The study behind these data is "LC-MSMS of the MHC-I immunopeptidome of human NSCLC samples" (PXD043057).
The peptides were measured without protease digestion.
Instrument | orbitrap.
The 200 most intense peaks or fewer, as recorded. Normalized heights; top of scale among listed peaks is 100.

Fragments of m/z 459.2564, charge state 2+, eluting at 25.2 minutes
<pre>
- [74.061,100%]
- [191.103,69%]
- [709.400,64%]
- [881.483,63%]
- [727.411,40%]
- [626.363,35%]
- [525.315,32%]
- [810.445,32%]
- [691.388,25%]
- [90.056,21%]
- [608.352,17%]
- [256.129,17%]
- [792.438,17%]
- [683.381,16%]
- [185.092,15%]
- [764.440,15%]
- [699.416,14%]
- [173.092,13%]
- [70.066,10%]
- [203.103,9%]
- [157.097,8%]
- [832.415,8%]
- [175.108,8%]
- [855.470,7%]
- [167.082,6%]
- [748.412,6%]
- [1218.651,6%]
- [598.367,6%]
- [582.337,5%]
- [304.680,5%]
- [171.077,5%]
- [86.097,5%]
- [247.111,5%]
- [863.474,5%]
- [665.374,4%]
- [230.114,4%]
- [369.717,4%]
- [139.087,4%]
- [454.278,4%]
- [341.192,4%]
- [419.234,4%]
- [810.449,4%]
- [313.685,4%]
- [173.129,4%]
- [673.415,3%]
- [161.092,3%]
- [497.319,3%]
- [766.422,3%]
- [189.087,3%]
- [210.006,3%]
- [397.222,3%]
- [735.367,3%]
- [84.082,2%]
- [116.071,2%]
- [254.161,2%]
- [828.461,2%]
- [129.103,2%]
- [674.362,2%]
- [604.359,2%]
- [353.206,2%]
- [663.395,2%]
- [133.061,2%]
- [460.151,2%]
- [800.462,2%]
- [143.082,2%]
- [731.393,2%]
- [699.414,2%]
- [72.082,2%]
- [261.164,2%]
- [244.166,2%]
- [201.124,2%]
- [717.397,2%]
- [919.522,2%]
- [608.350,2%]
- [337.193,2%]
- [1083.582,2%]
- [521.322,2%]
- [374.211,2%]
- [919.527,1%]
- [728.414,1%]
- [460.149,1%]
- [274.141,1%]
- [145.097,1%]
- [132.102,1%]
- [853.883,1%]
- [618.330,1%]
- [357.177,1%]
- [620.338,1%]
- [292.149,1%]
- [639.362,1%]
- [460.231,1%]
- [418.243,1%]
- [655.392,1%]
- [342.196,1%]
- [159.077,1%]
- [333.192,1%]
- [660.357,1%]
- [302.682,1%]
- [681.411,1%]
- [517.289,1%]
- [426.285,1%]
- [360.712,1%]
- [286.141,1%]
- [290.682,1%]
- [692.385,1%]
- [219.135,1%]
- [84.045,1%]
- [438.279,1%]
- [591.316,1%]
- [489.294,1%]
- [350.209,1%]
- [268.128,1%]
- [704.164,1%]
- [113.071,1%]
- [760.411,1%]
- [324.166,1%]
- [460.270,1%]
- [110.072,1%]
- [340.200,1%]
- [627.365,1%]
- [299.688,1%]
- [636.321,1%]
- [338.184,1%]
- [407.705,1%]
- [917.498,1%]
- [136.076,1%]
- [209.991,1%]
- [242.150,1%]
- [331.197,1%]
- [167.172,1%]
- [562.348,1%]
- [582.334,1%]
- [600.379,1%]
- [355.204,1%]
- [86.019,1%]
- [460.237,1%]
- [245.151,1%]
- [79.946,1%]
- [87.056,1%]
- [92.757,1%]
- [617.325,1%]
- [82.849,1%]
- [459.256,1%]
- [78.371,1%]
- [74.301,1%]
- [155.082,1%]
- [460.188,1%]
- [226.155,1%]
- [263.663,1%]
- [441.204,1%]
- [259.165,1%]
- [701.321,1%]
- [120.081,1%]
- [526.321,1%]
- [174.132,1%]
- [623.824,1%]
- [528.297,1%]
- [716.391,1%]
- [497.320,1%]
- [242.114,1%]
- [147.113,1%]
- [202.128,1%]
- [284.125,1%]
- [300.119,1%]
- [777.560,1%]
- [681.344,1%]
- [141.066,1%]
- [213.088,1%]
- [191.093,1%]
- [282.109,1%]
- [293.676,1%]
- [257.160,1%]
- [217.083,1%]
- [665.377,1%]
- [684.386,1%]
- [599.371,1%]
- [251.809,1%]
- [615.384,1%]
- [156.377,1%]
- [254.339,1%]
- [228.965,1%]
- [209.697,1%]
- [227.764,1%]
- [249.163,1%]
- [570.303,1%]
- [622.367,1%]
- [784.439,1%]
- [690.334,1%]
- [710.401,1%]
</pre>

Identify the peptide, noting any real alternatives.
SPRIATTTA
Confidence: 99%

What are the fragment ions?
- 70.066: Imm-P
- 74.061: Imm-T
- 86.097: Imm-L/I
- 90.056: y1+
- 157.097: a2+
- 167.082: b2-H2O+
- 173.092: y2-H2O+
- 175.108: int TT-CO
- 185.092: b2+
- 191.103: y2+
- 203.103: int TT
- 254.161: int PR
- 274.141: y3-H2O+
- 292.149: y3+
- 304.680: b6-H2O++
- 313.685: b6++
- 324.166: b3-NH3+
- 341.192: b3+
- 342.196: b3+ isotope
- 355.204: b7-H2O++
- 426.285: a4+
- 454.278: b4+
- 459.256: parent++
- 497.320: a5+
- 525.315: b5+
- 526.321: b5+ isotope
- 598.367: a6+
- 599.371: a6+ isotope
- 608.352: b6-H2O+
- 626.363: b6+
- 627.365: b6+ isotope
- 699.416: a7+
- 709.400: b7-H2O+
- 710.401: b7-H2O+ isotope
- 716.391: y7-NH3+
- 727.411: b7+
- 728.414: b7+ isotope
- 800.462: a8+
- 810.449: b8-H2O+
- 828.461: b8+
Looks chimeric with: SPDSRASSL (2+, m/z 460.23): y1+ 132.102, y2+ 219.135, b3+ 300.119, y6+ 620.338, b7+ 701.321, y7+ 735.367, y8+ 832.415